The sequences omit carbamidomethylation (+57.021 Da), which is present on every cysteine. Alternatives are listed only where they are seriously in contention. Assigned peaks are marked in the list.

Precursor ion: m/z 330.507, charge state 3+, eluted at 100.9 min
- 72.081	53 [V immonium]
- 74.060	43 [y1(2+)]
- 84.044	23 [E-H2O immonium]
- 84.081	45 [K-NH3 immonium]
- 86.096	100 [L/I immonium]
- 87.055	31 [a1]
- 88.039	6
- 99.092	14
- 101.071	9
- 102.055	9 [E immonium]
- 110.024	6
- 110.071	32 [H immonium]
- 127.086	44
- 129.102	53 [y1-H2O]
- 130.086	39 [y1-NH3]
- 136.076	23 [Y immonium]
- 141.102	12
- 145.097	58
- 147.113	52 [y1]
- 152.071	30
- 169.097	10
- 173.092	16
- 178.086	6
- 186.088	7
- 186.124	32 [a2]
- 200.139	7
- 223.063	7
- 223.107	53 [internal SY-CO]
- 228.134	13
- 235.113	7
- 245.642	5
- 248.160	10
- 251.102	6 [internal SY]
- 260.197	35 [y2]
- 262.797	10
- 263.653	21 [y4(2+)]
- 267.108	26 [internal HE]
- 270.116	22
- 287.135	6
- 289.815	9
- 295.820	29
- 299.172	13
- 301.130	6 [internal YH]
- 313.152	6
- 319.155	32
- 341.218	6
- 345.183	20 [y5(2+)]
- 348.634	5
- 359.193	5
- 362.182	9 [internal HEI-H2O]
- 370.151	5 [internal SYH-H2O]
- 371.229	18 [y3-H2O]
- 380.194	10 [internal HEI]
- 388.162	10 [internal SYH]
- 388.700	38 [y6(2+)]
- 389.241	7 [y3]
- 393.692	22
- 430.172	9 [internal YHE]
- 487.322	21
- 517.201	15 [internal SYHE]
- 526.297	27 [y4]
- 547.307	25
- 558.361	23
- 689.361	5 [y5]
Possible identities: {"NVSYHEIK": 0.99}
Modified residues: none
Molecular formula: C44H68N12O14
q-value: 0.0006
Protein: ATP-dependent zinc metalloprotease FtsH (ftsH, P71408)
Residues: 50-57
Order not shown by the fragments: N1-V2

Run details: Sample conditions: organism: Helicobacter pylori. The proteins underwent trypsin digestion.